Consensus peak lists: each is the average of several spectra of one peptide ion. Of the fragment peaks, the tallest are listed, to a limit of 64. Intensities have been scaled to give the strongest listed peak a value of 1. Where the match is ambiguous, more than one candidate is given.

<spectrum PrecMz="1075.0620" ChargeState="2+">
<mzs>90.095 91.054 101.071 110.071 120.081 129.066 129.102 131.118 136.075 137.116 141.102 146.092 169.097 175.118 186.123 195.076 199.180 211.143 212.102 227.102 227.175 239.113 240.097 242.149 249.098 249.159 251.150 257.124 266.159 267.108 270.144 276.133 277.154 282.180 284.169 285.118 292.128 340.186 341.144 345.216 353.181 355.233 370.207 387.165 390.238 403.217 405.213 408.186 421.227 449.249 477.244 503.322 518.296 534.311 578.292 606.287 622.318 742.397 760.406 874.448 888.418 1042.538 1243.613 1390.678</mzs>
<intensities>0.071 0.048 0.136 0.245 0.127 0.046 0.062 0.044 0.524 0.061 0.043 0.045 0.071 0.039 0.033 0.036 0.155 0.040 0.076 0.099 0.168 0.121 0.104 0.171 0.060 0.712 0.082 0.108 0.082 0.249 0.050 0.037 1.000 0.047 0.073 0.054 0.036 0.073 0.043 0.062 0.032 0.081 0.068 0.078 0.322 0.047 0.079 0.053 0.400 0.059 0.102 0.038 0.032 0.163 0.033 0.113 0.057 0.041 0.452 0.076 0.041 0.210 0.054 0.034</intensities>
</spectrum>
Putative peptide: YLLLQQFSNPANPEIHEK[+8.0142]
Probability: 0.99
Alternative assignments: none found
PTMs: a heavy SILAC label on K18
Molecular formula: C92[13C]6H149N23[15N]2O29
Matched intensity: 84%
Protein's organism: Escherichia coli
Residues whose order the peaks leave open: Y1-L2, S8-N9, P10-A11, P13-E14, E17-K18
Peak identities: 101.071: imm. Q, 110.071: imm. H, 120.081: imm. F, 136.075: imm. Y, 137.116: y1-18, 141.102: internal PA-28, 169.097: internal PA, 199.180: internal LL-28, 212.102: internal NP, 227.102: internal PE, 227.175: internal LL, 239.113: internal HE-28, 242.149: internal LQ, 249.098: internal HE-18, 249.159: a2, 251.150: internal IH, 257.124: internal QQ, 266.159: y2-18, 267.108: internal HE, 276.133: internal QF, 277.154: b2, 284.169: y2, 340.186: internal PEI, 341.144: internal NPE, 355.233: internal LLQ, 370.207: internal LQQ, 390.238: b3, 403.217: y3-18, 421.227: y3, 477.244: internal PEIH, 503.322: b4, 534.311: y4, 606.287: internal PEIHE, 622.318: internal PANPEI, 760.406: y6, 874.448: y7, 1042.538: y9, 1243.613: y11, 1390.678: y12

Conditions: Sample origin: Escherichia coli. Fragmented using HCD.